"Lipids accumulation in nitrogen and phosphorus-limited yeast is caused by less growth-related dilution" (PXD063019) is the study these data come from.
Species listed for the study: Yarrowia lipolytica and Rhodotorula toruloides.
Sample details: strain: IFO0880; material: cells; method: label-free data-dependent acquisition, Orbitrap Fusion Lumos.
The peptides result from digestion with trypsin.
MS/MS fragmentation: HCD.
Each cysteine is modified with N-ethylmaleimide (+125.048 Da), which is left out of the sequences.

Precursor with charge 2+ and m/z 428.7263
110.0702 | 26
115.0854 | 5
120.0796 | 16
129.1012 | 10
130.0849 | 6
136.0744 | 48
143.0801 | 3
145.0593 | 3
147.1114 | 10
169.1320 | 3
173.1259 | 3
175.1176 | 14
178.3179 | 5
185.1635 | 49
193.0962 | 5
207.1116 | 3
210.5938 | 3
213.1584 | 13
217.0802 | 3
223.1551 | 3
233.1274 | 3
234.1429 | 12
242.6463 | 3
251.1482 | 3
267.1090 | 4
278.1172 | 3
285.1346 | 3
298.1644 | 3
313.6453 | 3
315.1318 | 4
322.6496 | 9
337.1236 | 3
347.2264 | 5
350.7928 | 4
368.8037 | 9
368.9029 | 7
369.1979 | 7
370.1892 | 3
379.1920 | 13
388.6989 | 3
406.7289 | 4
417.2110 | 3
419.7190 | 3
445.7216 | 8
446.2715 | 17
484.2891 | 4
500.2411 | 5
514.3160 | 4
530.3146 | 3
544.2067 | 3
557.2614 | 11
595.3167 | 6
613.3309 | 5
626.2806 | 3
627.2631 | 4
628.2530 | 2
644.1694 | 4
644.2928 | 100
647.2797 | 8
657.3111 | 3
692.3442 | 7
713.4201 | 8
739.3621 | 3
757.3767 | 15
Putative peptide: VLSGMGHR
Probability: 99%
PTMs: none
Chemical formula: C35H61N13O10S
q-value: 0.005
Neutral mass: 855.438 Da
Order not fixed by the main ion series: G6-H7
Explained peaks: 110.0702 [imm H]; 145.0593 [int SG]; 175.1176 [y1]; 185.1635 [a2]; 213.1584 [b2]; 313.6453 [y6-H2O 2+]; 322.6496 [y6 2+]; 369.1979 [y3]; 370.1892 [y7-H2O 2+]; 379.1920 [y7 2+]; 419.7190 [parent-H2O 2+]; 500.2411 [y4]; 557.2614 [y5]; 626.2806 [y6-H2O]; 627.2631 [y6-NH3]; 644.2928 [y6]; 739.3621 [y7-H2O]; 757.3767 [y7]